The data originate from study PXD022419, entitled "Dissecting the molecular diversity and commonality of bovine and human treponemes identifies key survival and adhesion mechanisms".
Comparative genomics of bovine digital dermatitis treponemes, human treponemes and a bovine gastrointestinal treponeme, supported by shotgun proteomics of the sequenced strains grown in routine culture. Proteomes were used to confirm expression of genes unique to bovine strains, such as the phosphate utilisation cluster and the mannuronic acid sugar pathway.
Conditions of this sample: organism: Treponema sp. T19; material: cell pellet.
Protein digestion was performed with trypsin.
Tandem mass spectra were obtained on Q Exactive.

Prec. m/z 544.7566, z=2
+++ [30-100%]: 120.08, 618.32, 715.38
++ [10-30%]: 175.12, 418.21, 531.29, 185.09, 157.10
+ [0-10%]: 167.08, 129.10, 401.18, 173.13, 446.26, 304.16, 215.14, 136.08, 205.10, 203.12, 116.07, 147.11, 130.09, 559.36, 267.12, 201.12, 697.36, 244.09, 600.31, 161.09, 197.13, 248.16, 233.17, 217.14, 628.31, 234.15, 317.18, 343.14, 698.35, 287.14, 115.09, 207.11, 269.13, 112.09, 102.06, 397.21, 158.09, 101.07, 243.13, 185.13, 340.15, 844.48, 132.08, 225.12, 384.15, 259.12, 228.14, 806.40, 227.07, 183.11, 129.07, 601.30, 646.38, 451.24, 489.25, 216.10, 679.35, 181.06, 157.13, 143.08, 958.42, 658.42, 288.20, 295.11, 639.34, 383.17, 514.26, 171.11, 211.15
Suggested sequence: (pyro)-QDFPSINER
Certainty: 0.99
Formula: C47H69N13O17; Monoisotopic mass: 1087.4934 Da; Mass error: +4.8 ppm; Bond coverage: 7 of 8; Precursor neutral mass: 1087.499 Da
Marked peaks: 101.07 = imm Q | 102.06 = imm E | 112.09 = imm R-NH3 | 120.08 = imm F | 157.10 = int. PS-CO | 158.09 = y1-NH3 | 167.08 = int. PS-H2O | 173.13 = int. SI-CO | 175.12 = y1 | 183.11 = int. SI-H2O | 185.09 = int. PS | 201.12 = int. SI | 216.10 = int. NE-CO | 227.07 = b2 | 228.14 = int. IN | 244.09 = int. NE | 287.14 = y2-NH3 | 304.16 = y2 | 401.18 = y3-NH3 | 418.21 = y3 | 514.26 = y4-NH3 | 531.29 = y4 | 600.31 = y5-H2O | 618.32 = y5 | 697.36 = y6-H2O | 698.35 = y6-NH3 | 715.38 = y6